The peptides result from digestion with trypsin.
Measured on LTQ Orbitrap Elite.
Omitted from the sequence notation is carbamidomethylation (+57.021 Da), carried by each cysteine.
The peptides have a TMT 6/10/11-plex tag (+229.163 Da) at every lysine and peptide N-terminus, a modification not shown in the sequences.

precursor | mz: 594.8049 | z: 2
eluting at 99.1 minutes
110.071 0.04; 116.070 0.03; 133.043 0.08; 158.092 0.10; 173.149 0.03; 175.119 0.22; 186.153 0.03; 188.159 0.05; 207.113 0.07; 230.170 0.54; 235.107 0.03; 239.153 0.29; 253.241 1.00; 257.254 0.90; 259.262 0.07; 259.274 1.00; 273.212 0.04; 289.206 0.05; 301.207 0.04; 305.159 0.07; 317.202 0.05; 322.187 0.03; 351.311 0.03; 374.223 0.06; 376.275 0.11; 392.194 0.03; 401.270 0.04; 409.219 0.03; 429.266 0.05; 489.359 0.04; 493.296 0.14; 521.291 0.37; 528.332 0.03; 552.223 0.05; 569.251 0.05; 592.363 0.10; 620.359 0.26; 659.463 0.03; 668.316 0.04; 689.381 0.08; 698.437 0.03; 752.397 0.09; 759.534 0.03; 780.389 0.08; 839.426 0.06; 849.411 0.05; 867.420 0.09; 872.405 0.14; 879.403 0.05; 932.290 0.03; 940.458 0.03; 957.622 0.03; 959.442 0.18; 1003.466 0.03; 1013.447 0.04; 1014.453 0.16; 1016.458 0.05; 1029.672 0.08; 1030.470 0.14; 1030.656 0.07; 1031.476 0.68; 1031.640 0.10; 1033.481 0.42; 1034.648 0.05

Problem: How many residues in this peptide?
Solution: Length: 8 residues.

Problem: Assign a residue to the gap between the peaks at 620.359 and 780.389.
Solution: A difference of 160.030 is observed; it matches cysteine (C) with carbamidomethylation, residue mass 160.031.

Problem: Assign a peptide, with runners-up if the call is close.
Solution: SGFVCSFR (prob. 0.99)

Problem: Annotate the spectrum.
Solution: [(133.04, "imm. C(cam)"), (158.09, "y1-NH3"), (175.12, "y1"), (230.17, "intact tag"), (289.21, "a1"), (305.16, "y2-NH3"), (317.20, "b1"), (322.19, "y2"), (374.22, "b2"), (392.19, "y3-NH3"), (409.22, "y3"), (493.30, "a3"), (521.29, "b3"), (552.22, "y4-NH3"), (569.25, "y4"), (592.36, "a4"), (620.36, "b4"), (668.32, "y5"), (752.40, "a5"), (780.39, "b5"), (839.43, "a6"), (849.41, "b6-H2O"), (867.42, "b6"), (872.41, "y7")]